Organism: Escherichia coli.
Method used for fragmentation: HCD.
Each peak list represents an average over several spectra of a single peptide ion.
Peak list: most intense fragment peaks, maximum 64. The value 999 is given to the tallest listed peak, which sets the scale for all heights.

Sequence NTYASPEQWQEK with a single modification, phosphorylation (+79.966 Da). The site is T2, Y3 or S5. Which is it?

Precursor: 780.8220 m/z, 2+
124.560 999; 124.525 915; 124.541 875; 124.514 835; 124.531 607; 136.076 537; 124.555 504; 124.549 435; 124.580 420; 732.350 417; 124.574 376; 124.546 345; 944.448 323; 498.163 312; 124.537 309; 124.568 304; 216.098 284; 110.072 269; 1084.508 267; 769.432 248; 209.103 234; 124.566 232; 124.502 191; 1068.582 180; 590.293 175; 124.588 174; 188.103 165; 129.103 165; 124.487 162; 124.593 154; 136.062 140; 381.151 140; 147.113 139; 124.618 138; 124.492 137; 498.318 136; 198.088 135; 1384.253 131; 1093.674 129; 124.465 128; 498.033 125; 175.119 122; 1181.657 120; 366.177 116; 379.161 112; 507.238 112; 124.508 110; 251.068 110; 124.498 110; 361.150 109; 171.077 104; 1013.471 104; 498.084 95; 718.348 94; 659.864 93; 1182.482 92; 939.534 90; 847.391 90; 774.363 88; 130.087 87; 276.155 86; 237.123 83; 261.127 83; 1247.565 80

On the basis of b3 at 379.161 and y9 at 1182.482, the site that fits is S5, not Y3. Putting the modification on S5 matches b2 at 216.098, b3 at 379.161 and y9 at 1182.482; putting it on T2 does not. The modification lies on S5, hence NTYAS(ph)PEQWQEK.

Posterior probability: 0.99
Interpreted peaks: 129.103 is y1-H2O, 130.087 is y1-NH3, 136.076 is Y immonium, 147.113 is y1, 188.103 is a2, 198.088 is b2-H2O, 216.098 is b2, 276.155 is y2, 361.150 is b3-H2O, 379.161 is b3, 507.238 is y8-H3PO4^2, 590.293 is y4, 718.348 is y5, 847.391 is y6, 944.448 is y7, 1013.471 is y8-H3PO4, 1084.508 is y9-H3PO4, 1182.482 is y9, 1247.565 is y10-H3PO4